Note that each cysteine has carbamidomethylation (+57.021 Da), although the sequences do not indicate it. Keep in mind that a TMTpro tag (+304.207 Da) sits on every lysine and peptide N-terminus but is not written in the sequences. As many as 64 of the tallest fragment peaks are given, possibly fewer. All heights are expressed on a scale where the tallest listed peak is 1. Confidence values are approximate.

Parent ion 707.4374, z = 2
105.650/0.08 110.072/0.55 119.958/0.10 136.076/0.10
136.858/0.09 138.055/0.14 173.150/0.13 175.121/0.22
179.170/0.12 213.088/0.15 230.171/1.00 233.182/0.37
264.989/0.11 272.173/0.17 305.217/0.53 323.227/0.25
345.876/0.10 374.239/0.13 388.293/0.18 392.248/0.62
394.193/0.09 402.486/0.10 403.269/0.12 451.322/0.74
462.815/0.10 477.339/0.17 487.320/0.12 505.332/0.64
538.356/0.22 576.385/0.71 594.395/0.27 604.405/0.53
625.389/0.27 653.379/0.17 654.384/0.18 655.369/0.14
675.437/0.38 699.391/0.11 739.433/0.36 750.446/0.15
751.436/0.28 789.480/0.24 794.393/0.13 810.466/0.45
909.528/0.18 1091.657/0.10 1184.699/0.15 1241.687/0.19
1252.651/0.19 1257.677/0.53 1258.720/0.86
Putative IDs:
1) SIVANSSK [99%]
Mods: only the fixed ones | Elemental formula: C49[13C]14H110N12[15N]4O19 | Precursor error: +8.4 ppm | Intensity explained: 39% | Cleavages seen: 7 of 7 | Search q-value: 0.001 | Protein match: WASH complex subunit 5 (Washc5, Q8C2E7) | Residues: 921-928 | Organism: Mus musculus | Order taken from the database: none
Fragment ions:
105.650/0.08[?] 110.072/0.55[?] 119.958/0.10[?] 136.076/0.10[?]
136.858/0.09[?] 138.055/0.14[?] 173.150/0.13[?] 175.121/0.22[?]
179.170/0.12[?] 213.088/0.15[?] 230.171/1.00[?] 233.182/0.37[?]
264.989/0.11[?] 272.173/0.17[?] 305.217/0.53[tag ion] 323.227/0.25[?]
345.876/0.10[?] 374.239/0.13[?] 388.293/0.18[?] 392.248/0.62[b1]
394.193/0.09[?] 402.486/0.10[?] 403.269/0.12[?] 451.322/0.74[y1]
462.815/0.10[?] 477.339/0.17[a2] 487.320/0.12[b2-H2O] 505.332/0.64[b2]
538.356/0.22[y2] 576.385/0.71[?] 594.395/0.27[?] 604.405/0.53[b3]
625.389/0.27[y3] 653.379/0.17[?] 654.384/0.18[?] 655.369/0.14[?]
675.437/0.38[b4] 699.391/0.11[?] 739.433/0.36[y4] 750.446/0.15[?]
751.436/0.28[?] 789.480/0.24[b5] 794.393/0.13[?] 810.466/0.45[y5]
909.528/0.18[y6] 1091.657/0.10[?] 1184.699/0.15[?] 1241.687/0.19[?]
1252.651/0.19[?] 1257.677/0.53[?] 1258.720/0.86[?]

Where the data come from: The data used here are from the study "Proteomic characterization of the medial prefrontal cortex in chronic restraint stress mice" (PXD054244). Species: Mus musculus. Sample details: material: medial prefrontal cortex. Enzymatic digestion was performed using trypsin. The peptides were measured on Orbitrap Fusion Lumos.